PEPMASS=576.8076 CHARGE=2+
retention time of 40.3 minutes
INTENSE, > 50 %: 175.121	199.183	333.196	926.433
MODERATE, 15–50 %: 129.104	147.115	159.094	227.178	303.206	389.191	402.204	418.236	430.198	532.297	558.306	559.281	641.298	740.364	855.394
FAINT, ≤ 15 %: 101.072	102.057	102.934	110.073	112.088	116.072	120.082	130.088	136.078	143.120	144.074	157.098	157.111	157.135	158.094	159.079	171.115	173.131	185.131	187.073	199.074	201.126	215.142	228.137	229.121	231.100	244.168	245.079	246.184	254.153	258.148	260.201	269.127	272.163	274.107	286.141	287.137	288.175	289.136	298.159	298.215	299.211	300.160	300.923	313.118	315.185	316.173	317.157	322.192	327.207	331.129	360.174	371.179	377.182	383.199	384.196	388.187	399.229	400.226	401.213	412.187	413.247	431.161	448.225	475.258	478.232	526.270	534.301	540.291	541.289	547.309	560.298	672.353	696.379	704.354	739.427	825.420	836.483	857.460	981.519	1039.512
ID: LIADVYTSDR (prob. 0.99)
Modifications: none | Formula: C50H81N13O18 | Mass error: +15.9 ppm | Explained intensity: 40% | Backbone bonds with an ion: 8 of 9 | Protein: Glutamine synthetase (glnA, A0A9Q3XSG2) | Residues: 96-105 | Species: Leuconostoc gasicomitatum | Neutral mass: 1151.601 Da | Stretches of unproven order: S8-D9
Fragment annotation:
- imm. R-NH3, 112.088
- imm. Y, 136.078
- y1-H2O, 157.111
- y1-NH3, 158.094
- y1, 175.121
- a2, 199.183
- b2, 227.178
- int. ADV, 286.141
- b3, 298.215
- int. IAD, 300.160
- y3, 377.182
- int. IADV, 399.229
- b4, 413.247
- y4, 478.232
- y5, 641.298
- y6, 740.364
- y7, 855.394
- y8, 926.433
- y9, 1039.512
Likely interfering peptide: DGTGELVYEPSGHEPHVIAGSR [z=4] - b3 274.107, b4 331.129, y7 739.427, y8 836.483

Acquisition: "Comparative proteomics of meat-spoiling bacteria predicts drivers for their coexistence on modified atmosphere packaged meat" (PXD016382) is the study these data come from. The proteins had been digested by trypsin. Instrument used: Q Exactive HF-X. Fragmentation used: HCD.